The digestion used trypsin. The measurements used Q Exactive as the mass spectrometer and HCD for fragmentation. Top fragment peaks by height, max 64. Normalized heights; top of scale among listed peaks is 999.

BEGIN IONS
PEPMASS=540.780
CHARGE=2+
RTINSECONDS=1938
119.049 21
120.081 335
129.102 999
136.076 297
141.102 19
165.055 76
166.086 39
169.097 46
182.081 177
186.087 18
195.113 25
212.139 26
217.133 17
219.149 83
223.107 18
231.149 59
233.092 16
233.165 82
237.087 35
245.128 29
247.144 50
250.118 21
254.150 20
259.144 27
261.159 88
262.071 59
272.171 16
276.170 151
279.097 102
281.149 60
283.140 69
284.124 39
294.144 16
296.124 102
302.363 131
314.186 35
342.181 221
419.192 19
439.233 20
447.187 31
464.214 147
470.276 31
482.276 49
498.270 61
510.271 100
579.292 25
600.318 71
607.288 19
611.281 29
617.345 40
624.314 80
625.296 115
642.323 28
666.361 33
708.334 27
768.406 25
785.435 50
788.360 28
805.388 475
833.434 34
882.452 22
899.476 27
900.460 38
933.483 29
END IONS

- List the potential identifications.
  FKPPFPANY (confidence 99%)

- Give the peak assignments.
  y1 at 182.081, y2 at 296.124, y4 at 464.214, y5 at 611.281, y6 at 708.334, y7 at 805.388, y8 at 933.483, b2 at 276.170, b4 at 470.276, b5 at 617.345, b7 at 785.435, b8 at 899.476, y2-NH3 at 279.097, y4-NH3 at 447.187, y7-NH3 at 788.360, b2-NH3 at 259.144, b5-NH3 at 600.318, b7-NH3 at 768.406, b8-NH3 at 882.452, int PA-CO at 141.102, int PA at 169.097, int AN at 186.087, int PP at 195.113, int PF-CO at 217.133, int PF at 245.128, int PAN at 283.140, int PPF at 342.181, int PPFP at 439.233, int PPFPA at 510.271, int PPFPAN at 624.314, F immonium at 120.081, Y immonium at 136.076

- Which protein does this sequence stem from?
  NADH-quinone oxidoreductase subunit F (nuoF, A0AAN5PGK9), residues 196 to 204; the same sequence is also encoded elsewhere (other genes: 1).

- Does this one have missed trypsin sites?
  None present.

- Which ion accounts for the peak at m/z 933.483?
  The ion at m/z 933.483 is y8, corresponding to the last 8 residues (KPPFPANY), charge 1+.

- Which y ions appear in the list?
  y1, y2, y4, y5, y6, y7 and y8.